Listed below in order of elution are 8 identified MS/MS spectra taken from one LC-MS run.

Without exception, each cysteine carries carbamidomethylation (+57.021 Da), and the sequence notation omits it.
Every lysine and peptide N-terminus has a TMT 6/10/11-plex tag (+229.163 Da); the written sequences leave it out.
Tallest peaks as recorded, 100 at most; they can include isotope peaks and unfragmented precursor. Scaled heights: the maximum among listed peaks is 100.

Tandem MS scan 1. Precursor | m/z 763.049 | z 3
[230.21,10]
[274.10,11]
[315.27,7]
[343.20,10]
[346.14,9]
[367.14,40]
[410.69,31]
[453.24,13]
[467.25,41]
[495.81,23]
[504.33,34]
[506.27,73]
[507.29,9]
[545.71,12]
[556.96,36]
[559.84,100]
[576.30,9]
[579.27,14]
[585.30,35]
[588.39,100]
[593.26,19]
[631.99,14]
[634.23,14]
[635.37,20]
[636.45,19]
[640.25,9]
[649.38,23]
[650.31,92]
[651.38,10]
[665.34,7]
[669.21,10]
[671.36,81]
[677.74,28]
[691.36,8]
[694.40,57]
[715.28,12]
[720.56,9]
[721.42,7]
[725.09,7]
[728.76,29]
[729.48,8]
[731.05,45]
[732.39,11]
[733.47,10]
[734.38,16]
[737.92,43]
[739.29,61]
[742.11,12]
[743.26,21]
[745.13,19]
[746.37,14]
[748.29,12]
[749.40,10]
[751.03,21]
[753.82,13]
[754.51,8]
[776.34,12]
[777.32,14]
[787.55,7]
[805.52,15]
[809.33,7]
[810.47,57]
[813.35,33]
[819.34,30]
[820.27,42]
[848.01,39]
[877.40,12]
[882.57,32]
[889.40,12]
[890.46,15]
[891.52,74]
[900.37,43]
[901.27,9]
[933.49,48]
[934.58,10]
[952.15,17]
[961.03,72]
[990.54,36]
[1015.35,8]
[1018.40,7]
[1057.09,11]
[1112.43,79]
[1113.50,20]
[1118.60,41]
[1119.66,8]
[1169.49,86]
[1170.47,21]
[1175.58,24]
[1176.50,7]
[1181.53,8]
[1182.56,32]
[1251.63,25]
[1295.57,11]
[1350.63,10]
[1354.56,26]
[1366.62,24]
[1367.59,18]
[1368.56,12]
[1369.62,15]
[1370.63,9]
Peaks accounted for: 506.27 -> y4, 593.26 -> y5, 650.31 -> y6, 813.35 -> y7, 900.37 -> y8, 1015.35 -> y9, 1112.43 -> y10, 556.96 -> y10++, 1169.49 -> y11, 585.30 -> y11++, 649.38 -> y12++, 1354.56 -> y13, 677.74 -> y13++, 734.38 -> y14++, 961.03 -> y19++, 367.14 -> b1, 691.36 -> b5, 346.14 -> b5++, 820.27 -> b6, 410.69 -> b6++, 933.49 -> b7, 467.25 -> b7++, 990.54 -> b8, 495.81 -> b8++, 1118.60 -> b9, 559.84 -> b9++, 1175.58 -> b10, 588.39 -> b10++, 694.40 -> b12++, 737.92 -> b13++, 819.34 -> b14++, 848.01 -> b15++, 891.52 -> b16++, 1057.09 -> b19++, 579.27 -> b10-H2O++, 810.47 -> b14-H2O++, 882.57 -> b16-H2O++, 576.30 -> y11-H2O++ or y5-NH3, 507.29 -> y4 iso1, 651.38 -> y6 iso1, 901.27 -> y8 iso1, 934.58 -> b7 iso1, 1113.50 -> y10 iso1, 1119.66 -> b9 iso1, 1170.47 -> y11 iso1, 1176.50 -> b10 iso1
Peptide: HPGLGELGQGPDSYGSPSFR
Match confidence: 99%
Also possible: nothing close
Elemental formula: C98[13C]4H152N27[15N]O32; Matched intensity: 65%; Species: Homo sapiens; Measured neutral mass: 2286.125 Da

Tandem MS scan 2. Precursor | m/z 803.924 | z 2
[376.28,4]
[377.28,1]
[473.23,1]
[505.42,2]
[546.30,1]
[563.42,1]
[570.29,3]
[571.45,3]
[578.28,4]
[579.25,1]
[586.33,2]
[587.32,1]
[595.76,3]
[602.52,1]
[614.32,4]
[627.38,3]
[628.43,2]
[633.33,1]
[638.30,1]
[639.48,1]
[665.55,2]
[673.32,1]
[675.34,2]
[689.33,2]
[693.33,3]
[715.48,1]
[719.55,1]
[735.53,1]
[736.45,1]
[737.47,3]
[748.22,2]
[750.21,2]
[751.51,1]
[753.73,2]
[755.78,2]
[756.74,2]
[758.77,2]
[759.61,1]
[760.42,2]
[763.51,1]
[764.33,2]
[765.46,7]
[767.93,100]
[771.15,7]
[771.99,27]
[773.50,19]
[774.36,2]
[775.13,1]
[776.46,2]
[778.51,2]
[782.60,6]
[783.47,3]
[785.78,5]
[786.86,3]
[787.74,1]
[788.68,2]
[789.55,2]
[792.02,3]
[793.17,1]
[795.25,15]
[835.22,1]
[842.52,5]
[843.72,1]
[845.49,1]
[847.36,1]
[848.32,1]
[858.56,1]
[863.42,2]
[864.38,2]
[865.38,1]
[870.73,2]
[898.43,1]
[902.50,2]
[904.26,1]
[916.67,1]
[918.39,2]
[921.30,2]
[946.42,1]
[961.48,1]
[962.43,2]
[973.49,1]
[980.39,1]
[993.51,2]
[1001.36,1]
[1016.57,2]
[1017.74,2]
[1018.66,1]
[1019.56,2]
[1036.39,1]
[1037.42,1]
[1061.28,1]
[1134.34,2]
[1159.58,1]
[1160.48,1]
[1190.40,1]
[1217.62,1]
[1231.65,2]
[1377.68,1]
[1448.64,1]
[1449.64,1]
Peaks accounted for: 376.28 -> y1, 776.46 -> y5, 570.29 -> b3-NH3, 795.25 -> prec-H2O++
Peptide: M[+15.9949]PIEDSSPEK
Match confidence: 90%
Also possible: nothing close
Elemental formula: C63[13C]8H117N13[15N]2O24S; Matched intensity: 7%; Species: Homo sapiens; Measured neutral mass: 1605.833 Da

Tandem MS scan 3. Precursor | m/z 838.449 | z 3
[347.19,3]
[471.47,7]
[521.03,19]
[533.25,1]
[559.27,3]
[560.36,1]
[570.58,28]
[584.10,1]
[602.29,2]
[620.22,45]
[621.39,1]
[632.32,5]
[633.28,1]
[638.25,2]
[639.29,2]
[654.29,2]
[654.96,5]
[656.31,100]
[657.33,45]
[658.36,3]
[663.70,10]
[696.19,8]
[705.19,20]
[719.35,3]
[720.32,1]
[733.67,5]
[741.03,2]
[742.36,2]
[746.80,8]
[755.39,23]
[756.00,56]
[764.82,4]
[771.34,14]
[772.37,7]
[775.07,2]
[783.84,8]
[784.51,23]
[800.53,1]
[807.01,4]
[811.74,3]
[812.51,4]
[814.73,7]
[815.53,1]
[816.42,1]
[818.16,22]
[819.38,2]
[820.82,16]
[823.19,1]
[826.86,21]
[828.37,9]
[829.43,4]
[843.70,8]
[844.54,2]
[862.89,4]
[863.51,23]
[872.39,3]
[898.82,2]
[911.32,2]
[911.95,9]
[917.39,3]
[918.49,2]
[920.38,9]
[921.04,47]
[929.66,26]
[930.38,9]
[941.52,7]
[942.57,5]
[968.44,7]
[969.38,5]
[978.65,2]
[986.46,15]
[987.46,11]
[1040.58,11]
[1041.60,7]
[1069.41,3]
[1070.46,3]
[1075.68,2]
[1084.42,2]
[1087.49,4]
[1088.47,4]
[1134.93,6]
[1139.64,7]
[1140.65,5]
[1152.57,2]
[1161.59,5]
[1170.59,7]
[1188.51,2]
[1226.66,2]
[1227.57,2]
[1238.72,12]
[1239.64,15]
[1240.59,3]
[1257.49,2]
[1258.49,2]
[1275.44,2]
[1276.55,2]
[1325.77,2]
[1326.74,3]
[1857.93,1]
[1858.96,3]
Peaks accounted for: 347.19 -> y3, 559.27 -> y5, 656.31 -> y6, 771.34 -> y7, 828.37 -> y8, 986.46 -> y10, 1087.49 -> y11, 1188.51 -> y12, 1275.44 -> y13, 632.32 -> b4, 1040.58 -> b8, 521.03 -> b8++, 1139.64 -> b9, 570.58 -> b9++, 1238.72 -> b10, 1325.77 -> b11, 663.70 -> b11++, 843.70 -> b15++, 1857.93 -> b17, 929.66 -> b17++, 911.32 -> y9-H2O, 1258.49 -> y13-NH3, 705.19 -> b12-H2O++, 755.39 -> b13-H2O++, 783.84 -> b14-H2O++, 920.38 -> b17-H2O++, 620.22 -> b10++ or b17+++, 633.28 -> b4 iso1, 657.33 -> y6 iso1, 772.37 -> y7 iso1, 829.43 -> y8 iso1, 987.46 -> y10 iso1, 1041.60 -> b8 iso1, 1140.65 -> b9 iso1, 1276.55 -> y13 iso1
Peptide: TETAPLVVVVSTTGTGDPPDTAR
Match confidence: 99%
Also possible: nothing close
Elemental formula: C105[13C]4H182N27[15N]O39; Matched intensity: 53%; Species: Homo sapiens; Measured neutral mass: 2512.325 Da

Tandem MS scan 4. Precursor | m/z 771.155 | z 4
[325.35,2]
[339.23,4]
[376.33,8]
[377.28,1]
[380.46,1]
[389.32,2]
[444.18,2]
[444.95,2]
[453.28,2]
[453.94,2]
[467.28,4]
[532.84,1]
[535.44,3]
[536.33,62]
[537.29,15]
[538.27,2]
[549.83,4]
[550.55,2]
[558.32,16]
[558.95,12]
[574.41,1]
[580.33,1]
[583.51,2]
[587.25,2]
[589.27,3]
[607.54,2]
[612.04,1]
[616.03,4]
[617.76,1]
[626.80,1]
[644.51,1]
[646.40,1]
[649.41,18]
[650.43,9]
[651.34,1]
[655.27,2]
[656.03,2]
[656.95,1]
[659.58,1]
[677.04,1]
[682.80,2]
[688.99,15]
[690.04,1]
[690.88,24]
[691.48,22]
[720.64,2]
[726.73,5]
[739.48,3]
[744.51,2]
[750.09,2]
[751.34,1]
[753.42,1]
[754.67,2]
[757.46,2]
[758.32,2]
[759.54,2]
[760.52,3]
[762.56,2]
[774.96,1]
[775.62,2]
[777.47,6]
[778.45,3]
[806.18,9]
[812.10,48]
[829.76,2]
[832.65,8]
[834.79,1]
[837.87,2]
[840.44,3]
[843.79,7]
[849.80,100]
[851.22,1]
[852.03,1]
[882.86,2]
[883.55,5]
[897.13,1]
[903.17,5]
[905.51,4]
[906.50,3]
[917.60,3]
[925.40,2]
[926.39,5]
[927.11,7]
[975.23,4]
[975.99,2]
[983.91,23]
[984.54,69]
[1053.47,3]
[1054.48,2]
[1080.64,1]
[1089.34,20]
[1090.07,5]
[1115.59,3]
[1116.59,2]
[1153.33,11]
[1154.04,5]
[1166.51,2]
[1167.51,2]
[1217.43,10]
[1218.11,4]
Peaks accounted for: 376.33 -> y1, 536.33 -> y2, 649.41 -> y3, 325.35 -> y3++, 777.47 -> y4, 389.32 -> y4++, 905.51 -> y5, 453.28 -> y5++, 1115.59 -> y7, 558.32 -> y7++, 616.03 -> y8++, 690.88 -> b11++, 739.48 -> b12++, 832.65 -> b14++, 926.39 -> b16++, 983.91 -> b17++, 1089.34 -> b19++, 1153.33 -> b20++, 1217.43 -> b21++, 759.54 -> y4-H2O, 760.52 -> y4-NH3, 377.28 -> y1 iso1, 537.29 -> y2 iso1, 650.43 -> y3 iso1, 778.45 -> y4 iso1, 906.50 -> y5 iso1, 1116.59 -> y7 iso1
Peptide: DIIEHLNTSGAPADTSDPLQQICK
Match confidence: 99%
Also possible: nothing close
Elemental formula: C126[13C]8H219N33[15N]2O45S; Matched intensity: 39%; Species: Homo sapiens; Measured neutral mass: 3080.591 Da

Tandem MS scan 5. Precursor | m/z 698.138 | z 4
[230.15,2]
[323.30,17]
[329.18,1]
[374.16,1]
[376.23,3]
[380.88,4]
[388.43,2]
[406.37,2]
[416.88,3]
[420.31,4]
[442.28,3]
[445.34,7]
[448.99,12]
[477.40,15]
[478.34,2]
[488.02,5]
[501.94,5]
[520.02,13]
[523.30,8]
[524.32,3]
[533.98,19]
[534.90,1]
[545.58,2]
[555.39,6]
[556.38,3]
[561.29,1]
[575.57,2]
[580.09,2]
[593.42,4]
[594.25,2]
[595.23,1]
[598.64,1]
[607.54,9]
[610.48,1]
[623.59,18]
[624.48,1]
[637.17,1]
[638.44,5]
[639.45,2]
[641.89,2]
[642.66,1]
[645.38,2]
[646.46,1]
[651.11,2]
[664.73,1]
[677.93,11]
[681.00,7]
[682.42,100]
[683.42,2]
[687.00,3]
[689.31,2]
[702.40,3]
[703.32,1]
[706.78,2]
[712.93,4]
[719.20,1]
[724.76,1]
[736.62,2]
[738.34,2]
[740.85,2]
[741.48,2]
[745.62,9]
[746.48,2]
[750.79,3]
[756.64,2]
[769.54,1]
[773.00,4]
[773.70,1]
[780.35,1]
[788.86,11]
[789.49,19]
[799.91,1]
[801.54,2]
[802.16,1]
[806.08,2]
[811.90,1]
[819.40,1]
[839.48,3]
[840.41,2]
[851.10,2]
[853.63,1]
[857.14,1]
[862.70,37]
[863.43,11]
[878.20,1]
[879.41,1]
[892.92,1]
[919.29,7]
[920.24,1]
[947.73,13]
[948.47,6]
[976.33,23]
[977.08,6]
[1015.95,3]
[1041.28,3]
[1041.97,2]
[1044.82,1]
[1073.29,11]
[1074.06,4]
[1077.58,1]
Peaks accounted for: 376.23 -> y1, 645.38 -> y3, 323.30 -> y3++, 623.59 -> y9++, 681.00 -> y10++, 745.62 -> y11++, 788.86 -> y12++, 862.70 -> y13++, 947.73 -> y15++, 976.33 -> y16++, 442.28 -> b2, 555.39 -> b3, 702.40 -> b4, 839.48 -> b5, 448.99 -> b6++, 477.40 -> b7++, 533.98 -> b8++, 607.54 -> b9++, 773.00 -> b12++, 851.10 -> b14++, 1073.29 -> b18++, 556.38 -> b3 iso1, 646.46 -> y3 iso1, 703.32 -> b4 iso1, 840.41 -> b5 iso1
Peptide: VLIM[+15.9949]HGGLFSEDGVTLDDIRK
Match confidence: 99%
Also possible: nothing close
Elemental formula: C118[13C]8H207N29[15N]2O37S; Matched intensity: 42%; Species: Homo sapiens; Measured neutral mass: 2788.523 Da

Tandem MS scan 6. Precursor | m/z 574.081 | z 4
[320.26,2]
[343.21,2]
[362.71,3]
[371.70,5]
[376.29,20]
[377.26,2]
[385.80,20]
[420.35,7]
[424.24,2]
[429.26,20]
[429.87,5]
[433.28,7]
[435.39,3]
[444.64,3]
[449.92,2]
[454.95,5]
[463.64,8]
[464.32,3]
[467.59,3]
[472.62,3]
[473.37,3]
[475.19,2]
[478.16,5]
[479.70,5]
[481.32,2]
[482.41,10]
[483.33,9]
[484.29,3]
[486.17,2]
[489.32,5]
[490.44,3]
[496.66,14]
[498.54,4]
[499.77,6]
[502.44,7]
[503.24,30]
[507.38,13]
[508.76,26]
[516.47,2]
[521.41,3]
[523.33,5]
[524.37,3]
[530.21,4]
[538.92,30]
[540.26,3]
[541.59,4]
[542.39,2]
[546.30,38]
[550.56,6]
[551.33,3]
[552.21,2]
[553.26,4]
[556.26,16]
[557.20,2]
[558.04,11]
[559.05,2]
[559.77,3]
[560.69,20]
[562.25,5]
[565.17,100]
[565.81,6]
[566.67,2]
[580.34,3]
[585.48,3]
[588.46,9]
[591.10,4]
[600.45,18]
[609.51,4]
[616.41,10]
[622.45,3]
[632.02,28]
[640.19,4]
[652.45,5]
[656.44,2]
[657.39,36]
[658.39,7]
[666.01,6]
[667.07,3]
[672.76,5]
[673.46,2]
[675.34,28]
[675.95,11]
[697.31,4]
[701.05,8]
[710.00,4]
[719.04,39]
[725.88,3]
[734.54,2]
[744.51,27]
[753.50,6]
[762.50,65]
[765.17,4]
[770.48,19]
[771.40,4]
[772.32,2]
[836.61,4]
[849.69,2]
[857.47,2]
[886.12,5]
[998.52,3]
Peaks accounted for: 376.29 -> y1, 523.33 -> y2, 622.45 -> y3, 482.41 -> y6++, 538.92 -> y7++, 632.02 -> y9++, 675.34 -> y10++, 719.04 -> y11++, 762.50 -> y12++, 508.76 -> y12+++, 546.30 -> y13+++, 343.21 -> b1, 600.45 -> b4, 657.39 -> b5, 770.48 -> b6, 857.47 -> b7, 507.38 -> b9-H2O++, 588.46 -> y8++ or y15-H2O+++, 377.26 -> y1 iso1, 658.39 -> b5 iso1, 771.40 -> b6 iso1
Peptide: ILGSGISSSSVLHGM[+15.9949]VFK
Match confidence: 99%
Also possible: nothing close
Elemental formula: C97[13C]8H175N23[15N]2O29S; Matched intensity: 43%; Species: Homo sapiens; Measured neutral mass: 2292.295 Da

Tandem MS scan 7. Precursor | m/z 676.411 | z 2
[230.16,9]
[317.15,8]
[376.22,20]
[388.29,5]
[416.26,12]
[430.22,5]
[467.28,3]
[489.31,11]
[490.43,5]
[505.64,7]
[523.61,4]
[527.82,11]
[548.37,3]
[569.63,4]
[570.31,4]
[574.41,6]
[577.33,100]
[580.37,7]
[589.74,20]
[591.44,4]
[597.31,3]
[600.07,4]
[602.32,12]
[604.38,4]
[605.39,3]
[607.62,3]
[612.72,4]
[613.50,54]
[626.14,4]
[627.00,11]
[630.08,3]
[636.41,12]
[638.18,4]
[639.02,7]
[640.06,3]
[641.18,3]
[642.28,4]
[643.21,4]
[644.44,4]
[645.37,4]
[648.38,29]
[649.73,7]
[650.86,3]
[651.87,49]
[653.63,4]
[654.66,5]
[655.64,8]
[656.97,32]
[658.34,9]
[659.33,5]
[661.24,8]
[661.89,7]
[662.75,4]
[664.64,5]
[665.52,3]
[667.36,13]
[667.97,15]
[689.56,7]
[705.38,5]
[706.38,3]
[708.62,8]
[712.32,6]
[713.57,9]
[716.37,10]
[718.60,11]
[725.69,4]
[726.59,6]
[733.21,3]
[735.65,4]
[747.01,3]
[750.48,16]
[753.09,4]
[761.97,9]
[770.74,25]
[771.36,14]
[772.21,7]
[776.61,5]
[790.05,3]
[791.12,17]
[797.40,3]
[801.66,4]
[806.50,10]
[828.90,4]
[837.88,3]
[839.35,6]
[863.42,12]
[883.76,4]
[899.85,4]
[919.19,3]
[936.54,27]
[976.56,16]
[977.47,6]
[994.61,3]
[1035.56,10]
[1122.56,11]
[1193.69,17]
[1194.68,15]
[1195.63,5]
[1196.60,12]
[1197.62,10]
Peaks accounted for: 376.22 -> y1, 489.31 -> y2, 636.41 -> y3, 750.48 -> y4, 936.54 -> y5, 1035.56 -> y6, 317.15 -> b1, 416.26 -> b2, 602.32 -> b3, 716.37 -> b4, 863.42 -> b5, 976.56 -> b6, 388.29 -> a2, 574.41 -> a3, 667.36 -> prec-H2O++, 977.47 -> b6 iso1
Peptide: SVWNFLK
Match confidence: 99%
Also possible: nothing close
Elemental formula: C60[13C]8H104N12[15N]2O14; Matched intensity: 20%; Species: Homo sapiens; Measured neutral mass: 1350.807 Da

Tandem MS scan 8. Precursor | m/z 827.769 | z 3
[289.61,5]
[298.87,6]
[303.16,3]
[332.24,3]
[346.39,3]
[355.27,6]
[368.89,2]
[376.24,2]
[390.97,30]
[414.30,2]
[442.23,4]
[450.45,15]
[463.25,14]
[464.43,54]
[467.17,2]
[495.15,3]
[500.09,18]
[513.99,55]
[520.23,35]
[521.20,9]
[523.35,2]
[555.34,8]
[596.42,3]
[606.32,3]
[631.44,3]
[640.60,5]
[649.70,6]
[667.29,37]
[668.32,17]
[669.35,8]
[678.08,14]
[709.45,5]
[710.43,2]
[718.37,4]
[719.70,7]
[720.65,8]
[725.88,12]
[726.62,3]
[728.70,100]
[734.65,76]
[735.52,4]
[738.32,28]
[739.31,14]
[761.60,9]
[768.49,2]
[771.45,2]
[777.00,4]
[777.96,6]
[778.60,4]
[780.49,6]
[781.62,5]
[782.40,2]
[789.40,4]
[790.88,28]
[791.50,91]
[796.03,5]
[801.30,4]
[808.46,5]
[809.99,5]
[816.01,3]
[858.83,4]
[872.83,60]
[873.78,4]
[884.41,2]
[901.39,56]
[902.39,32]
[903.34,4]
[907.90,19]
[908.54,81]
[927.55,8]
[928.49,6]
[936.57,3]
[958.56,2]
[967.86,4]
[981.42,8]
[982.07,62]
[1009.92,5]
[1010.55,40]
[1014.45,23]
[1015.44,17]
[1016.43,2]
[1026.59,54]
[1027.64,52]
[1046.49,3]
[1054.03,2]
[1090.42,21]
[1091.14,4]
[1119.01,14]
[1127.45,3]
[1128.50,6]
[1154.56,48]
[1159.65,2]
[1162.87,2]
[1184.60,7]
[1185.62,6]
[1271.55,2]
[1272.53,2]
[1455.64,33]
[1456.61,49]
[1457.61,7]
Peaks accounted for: 303.16 -> y3, 463.25 -> y4, 520.23 -> y5, 667.29 -> y6, 738.32 -> y7, 901.39 -> y8, 1014.45 -> y9, 1184.60 -> y11, 1271.55 -> y12, 1455.64 -> y14, 728.70 -> y14++, 777.96 -> y15++, 596.42 -> b3, 709.45 -> b4, 780.49 -> b5, 390.97 -> b5++, 927.55 -> b6, 464.43 -> b6++, 1026.59 -> b7, 513.99 -> b7++, 678.08 -> b11++, 734.65 -> b12++, 790.88 -> b13++, 872.83 -> b14++, 907.90 -> b15++, 1010.55 -> b17++, 1090.42 -> b18++, 1119.01 -> b19++, 1154.56 -> b20++, 884.41 -> y8-NH3, 725.88 -> b12-NH3++ or b12-H2O++, 521.20 -> y5 iso1, 668.32 -> y6 iso1, 710.43 -> b4 iso1, 739.31 -> y7 iso1, 902.39 -> y8 iso1, 928.49 -> b6 iso1, 1015.44 -> y9 iso1, 1185.62 -> y11 iso1
Peptide: QHTLAFVPSSGLIYAFGCGAR
Match confidence: 99%
Also possible: nothing close
Elemental formula: C110[13C]4H174N29[15N]O30S; Matched intensity: 63%; Species: Homo sapiens; Measured neutral mass: 2480.285 Da

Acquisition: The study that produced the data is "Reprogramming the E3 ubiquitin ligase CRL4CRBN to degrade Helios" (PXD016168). The sample comes from Homo sapiens. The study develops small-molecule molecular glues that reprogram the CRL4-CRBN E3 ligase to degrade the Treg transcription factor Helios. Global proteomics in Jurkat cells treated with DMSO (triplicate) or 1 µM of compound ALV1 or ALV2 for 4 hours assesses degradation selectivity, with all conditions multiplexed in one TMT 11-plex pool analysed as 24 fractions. Recorded for this sample: run type: fraction series; strain: Jurkat; material: cells; health: T-cell acute lymphoblastic leukemia cell line; time: 4 hours; tmt channels: vehicle (DMSO) x3, ALV1 1 µM, ALV2 1 µM; fraction: 6. Enzyme: trypsin. These are CID spectra acquired on Orbitrap Fusion Lumos. Low-resolution MS/MS; allow 0.5 m/z on fragment masses.